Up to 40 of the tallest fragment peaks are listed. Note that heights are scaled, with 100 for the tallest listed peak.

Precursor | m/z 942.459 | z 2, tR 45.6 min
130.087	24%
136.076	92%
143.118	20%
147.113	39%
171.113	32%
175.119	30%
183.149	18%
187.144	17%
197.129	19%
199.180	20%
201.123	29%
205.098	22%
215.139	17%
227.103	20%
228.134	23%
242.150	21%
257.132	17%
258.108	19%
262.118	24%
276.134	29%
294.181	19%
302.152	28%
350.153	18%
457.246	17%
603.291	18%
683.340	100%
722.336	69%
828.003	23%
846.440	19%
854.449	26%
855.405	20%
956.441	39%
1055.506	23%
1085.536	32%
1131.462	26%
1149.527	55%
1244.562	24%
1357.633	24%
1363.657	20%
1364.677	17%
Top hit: EGAIGVILYMDPEDYAK
Conf.: fairly confident
Mods: none
Elemental formula: C85H130N18O28S
Calculated mass: 1882.9023 Da
Observed mass: 1882.903 Da
Residues the ladder does not order: E1-A3, I4-V6, Y9-D11, P12-A16
Ions assigned: 130.087 is y1-NH3 | 136.076 is Y immonium | 147.113 is y1 | 201.123 is y2-NH3 | 242.150 is internal GAI | 258.108 is b3 | 722.336 is y6 | 1131.462 is y9 | 1357.633 is y11

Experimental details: Species sampled: Pocillopora acuta. Peptides were generated by digestion with trypsin. Mass spectrometer: Q Exactive HF. Fragmentation method: HCD.